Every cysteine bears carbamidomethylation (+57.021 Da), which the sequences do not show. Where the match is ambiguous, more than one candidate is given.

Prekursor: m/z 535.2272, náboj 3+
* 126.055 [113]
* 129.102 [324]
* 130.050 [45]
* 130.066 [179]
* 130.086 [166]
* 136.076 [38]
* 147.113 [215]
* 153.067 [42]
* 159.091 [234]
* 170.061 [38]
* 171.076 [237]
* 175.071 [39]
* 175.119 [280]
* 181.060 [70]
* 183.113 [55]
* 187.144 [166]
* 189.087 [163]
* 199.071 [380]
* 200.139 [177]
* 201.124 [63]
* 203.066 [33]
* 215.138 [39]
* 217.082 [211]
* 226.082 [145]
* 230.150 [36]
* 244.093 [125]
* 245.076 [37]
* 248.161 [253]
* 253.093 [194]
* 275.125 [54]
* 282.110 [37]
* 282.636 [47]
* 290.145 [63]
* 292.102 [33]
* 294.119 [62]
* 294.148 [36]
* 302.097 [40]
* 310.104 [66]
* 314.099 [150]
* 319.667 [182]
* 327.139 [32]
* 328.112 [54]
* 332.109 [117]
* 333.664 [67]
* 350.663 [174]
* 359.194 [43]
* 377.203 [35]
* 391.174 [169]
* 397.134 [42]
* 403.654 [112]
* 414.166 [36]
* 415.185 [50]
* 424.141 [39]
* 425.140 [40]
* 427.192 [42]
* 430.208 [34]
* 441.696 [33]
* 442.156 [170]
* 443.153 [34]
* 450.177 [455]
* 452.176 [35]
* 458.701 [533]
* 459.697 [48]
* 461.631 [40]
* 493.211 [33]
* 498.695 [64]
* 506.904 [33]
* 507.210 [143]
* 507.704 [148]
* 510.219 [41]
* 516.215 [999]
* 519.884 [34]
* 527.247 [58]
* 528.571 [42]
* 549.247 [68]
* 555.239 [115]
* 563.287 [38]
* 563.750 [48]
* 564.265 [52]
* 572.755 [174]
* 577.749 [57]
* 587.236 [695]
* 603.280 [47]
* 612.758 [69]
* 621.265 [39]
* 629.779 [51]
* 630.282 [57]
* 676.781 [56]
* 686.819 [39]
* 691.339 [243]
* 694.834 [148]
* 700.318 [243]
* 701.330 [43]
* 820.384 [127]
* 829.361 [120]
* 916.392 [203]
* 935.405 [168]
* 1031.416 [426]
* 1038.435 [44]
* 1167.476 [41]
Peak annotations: 175.119 is y1 +R; 290.145 is y2 +D; 450.177 is y3 +C; 587.236 is y4 +H; 294.119 is y4^2; 700.318 is y5 +I; 350.663 is y5^2; 829.361 is y6 +E; 415.185 is y6^2; 916.392 is y7 +S; 458.701 is y7^2; 1031.416 is y8 +N(deam); 516.215 is y8^2; 572.755 is y9^2 +I; 629.779 is y10^2 +N; 217.082 is b2 +ES; 577.749 is b10^2; 507.210 is y8-H2O^2; 507.704 is y8-NH3^2; 563.750 is y9-H2O^2; 621.265 is y10-NH3^2; 199.071 is b2-H2O; 328.112 is b3-H2O; 442.156 is b4-H2O; 555.239 is b5-H2O; 189.087 is a2; 175.071 is internal N(deam)S-CO; 203.066 is internal N(deam)S; 226.082 is internal EN-H2O; 244.093 is internal EN; 314.099 is internal N(deam)SE-H2O; 332.109 is internal N(deam)SE; 630.282 is y10^2 M+1
Sequence: ESENIN(deam)SEIHCDR, confident, 99%
Modifications: deamidation on N6; Calculated mass: 1602.6580 Da; Intensity explained: 55%; Bond coverage: 11 of 12; Measured neutral mass: 1602.660 Da; Order taken from the database: E1-S2

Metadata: Organism: Homo sapiens. How were the ions fragmented? By HCD.